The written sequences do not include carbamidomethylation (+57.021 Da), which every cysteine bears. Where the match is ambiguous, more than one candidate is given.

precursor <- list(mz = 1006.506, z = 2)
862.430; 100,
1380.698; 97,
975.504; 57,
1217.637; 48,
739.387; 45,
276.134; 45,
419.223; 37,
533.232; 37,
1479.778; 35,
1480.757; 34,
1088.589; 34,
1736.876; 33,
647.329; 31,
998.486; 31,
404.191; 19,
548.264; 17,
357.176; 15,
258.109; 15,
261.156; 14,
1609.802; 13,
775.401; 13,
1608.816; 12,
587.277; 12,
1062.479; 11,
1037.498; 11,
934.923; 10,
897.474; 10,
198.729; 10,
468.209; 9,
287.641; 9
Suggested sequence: FQQEVYELLSQVESANK
Certainty: secure, 99%
Mods: none; Elemental formula: C89H138N22O31; Calculated monoisotopic mass: 2010.9898 Da; Source protein: Paramyosin (NEZAVI_LOCUS5173, A0A9P0EAR6); Taxon: Nezara viridula; Measured neutral mass: 2010.997 Da; Residues whose order the peaks leave open: F1-Q2, S14-A15, N16-K17
Peak assignments:
- 258.109: internal QE
- 261.156: y2
- 276.134: b2
- 357.176: internal QEV
- 404.191: b3
- 419.223: y4
- 533.232: b4
- 548.264: y5
- 647.329: y6
- 775.401: y7
- 862.430: y8
- 975.504: y9
- 1037.498: b8
- 1088.589: y10
- 1217.637: y11
- 1380.698: y12
- 1479.778: y13
- 1608.816: y14
- 1736.876: y15

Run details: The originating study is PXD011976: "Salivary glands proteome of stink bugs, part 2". Taxon: Nezara viridula. Experimental condition: material: salivary glands; sex and stage: mature female; extract: soluble protein extract, trypsin digest. The sample was digested using trypsin. MS instrument: Q Exactive Plus.